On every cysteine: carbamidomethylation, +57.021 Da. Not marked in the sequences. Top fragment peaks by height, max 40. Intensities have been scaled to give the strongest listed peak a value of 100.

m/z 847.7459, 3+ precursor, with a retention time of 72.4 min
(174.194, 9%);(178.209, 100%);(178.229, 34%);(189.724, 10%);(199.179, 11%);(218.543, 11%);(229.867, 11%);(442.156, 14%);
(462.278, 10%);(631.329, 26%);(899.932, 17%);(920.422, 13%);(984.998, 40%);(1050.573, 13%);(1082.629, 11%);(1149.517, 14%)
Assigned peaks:
mz,ion
442.156,b4-H2O+
631.329,y5+
899.932,y15++
920.422,y8+
984.998,y17++
First choice: DEQSIGLK[+114.0429]DSLLAHSSDPVEMR
Posterior probability: 0.60
Competing matches: none
Precursor neutral mass: 2540.216 Da

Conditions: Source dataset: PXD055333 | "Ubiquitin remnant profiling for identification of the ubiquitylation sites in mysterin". Sample source (organism): Homo sapiens. Experimental condition: strain: HEK293T; material: cells; genotype: mysterin ATPase mutant (K2426A/K2775A) overexpression; extract: K-ε-GG ubiquitin remnant peptide enrichment. Peptides were generated by digestion with trypsin. Run on Orbitrap Fusion Lumos, fragmented with HCD.